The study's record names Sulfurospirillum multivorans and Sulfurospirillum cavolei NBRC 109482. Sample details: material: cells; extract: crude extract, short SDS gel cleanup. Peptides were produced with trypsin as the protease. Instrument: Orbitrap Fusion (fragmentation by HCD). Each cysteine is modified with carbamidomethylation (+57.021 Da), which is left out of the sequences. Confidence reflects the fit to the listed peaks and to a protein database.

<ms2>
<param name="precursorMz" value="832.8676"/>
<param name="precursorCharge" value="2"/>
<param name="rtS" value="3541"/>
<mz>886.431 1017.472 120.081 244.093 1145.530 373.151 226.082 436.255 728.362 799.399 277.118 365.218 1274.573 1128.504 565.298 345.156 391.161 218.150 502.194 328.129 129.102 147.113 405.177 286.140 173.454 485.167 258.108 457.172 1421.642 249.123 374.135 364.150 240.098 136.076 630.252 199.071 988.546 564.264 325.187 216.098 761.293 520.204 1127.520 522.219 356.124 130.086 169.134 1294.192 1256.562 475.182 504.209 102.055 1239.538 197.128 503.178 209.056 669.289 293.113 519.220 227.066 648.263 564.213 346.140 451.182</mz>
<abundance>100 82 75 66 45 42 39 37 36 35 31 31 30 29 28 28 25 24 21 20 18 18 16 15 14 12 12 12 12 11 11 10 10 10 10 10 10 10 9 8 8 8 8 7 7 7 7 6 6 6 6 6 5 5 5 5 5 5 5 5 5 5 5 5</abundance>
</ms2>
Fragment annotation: 147.11 [y1 +K]; 218.15 [y2 +A]; 365.22 [y3 +F]; 436.26 [y4 +A]; 565.30 [y5 +E]; 728.36 [y6 +Y]; 799.40 [y7 +A]; 886.43 [y8 +S]; 1017.47 [y9 +M]; 1145.53 [y10 +Q]; 1274.57 [y11 +E]; 1421.64 [y12 +F]; 244.09 [b2 +EN]; 391.16 [b3 +F]; 520.20 [b4 +E]; 648.26 [b5 +Q]; 129.10 [y1-H2O]; 130.09 [y1-NH3]; 1127.52 [y10-H2O]; 1128.50 [y10-NH3]; 564.26 [y10-H2O++]; 1256.56 [y11-H2O]; 226.08 [b2-H2O]; 227.07 [b2-NH3]; 373.15 [b3-H2O]; 374.14 [b3-NH3]; 502.19 [b4-H2O]; 503.18 [b4-NH3]; 630.25 [b5-H2O]; 761.29 [b6-H2O]; 102.06 [a1]; 216.10 [a2]; 240.10 [EQ-H2O internal]; 249.12 [FE-CO internal]; 258.11 [EQ internal]; 277.12 [FE internal]; 293.11 [YE internal]; 346.14 [AYE-H2O internal]; 364.15 [AYE internal]; 405.18 [FEQ internal]; 451.18 [SAYE internal]; 519.22 [NFEQ internal]; 120.08 [immonium F]; 136.08 [immonium Y]
Assignment: ENFEQMSAYEAFAK, probability 99%
Chemical formula: C74H105N17O25S | Calculated mass: 1663.7188 Da | Error: +1.1 ppm | Share of listed intensity explained: 84% | Observed mass: 1663.721 Da | Residues the ladder does not order: E1-N2